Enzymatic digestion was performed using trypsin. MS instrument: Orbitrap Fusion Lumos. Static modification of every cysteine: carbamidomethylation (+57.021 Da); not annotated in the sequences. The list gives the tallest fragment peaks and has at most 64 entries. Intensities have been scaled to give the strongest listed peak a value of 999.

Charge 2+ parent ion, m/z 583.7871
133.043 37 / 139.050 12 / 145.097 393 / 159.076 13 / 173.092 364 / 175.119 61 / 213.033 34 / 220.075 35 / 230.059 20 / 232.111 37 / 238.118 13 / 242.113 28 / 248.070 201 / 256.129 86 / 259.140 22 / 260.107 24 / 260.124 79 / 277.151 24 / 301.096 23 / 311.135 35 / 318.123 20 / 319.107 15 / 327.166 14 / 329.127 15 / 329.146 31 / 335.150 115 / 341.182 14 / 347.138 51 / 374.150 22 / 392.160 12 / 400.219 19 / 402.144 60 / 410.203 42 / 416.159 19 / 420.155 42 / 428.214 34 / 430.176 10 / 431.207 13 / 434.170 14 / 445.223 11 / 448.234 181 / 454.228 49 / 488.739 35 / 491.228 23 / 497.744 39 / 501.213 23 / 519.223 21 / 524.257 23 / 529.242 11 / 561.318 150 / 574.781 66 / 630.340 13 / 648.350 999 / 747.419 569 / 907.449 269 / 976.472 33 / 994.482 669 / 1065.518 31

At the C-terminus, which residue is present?
Arginine (R).

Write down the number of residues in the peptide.
10 residues long.

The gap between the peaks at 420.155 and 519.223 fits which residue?
For a gap of 99.068, the match is valine (V), with residue mass 99.068.

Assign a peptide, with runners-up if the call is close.
TASCVSLLCR [confident]

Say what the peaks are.
175.12 [y1], 335.15 [y2], 448.23 [y3], 561.32 [y4], 648.35 [y5], 747.42 [y6], 907.45 [y7], 454.23 [y7++], 994.48 [y8], 497.74 [y8++], 1065.52 [y9], 173.09 [b2], 260.12 [b3], 420.16 [b4], 519.22 [b5], 318.12 [y2-NH3], 431.21 [y3-NH3], 630.34 [y5-H2O], 445.22 [y7-H2O++], 976.47 [y8-H2O], 488.74 [y8-H2O++], 524.26 [y9-H2O++], 242.11 [b3-H2O], 402.14 [b4-H2O], 501.21 [b5-H2O], 145.10 [a2], 392.16 [a4], 491.23 [a5], 574.78 [p-H2O++], 159.08 [AS internal], 220.08 [SC-CO internal], 230.06 [SC-H2O internal], 232.11 [CV-CO internal], 248.07 [SC internal], 260.11 [CV internal], 301.10 [ASC-H2O internal], 319.11 [ASC internal], 329.13 [SCV-H2O internal], 347.14 [SCV internal], 434.17 [SCVS internal], 133.04 [immonium C(cam)]

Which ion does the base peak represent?
The signal at m/z 648.350 is annotated y5: the last 5 residues (SLLCR), charge 1+.

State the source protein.
Keratin-associated protein 10-10 (KRTAP10-10, P60014), residues 223 to 232; number of other genes with the same peptide: 1.

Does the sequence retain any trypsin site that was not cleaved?
Zero missed sites.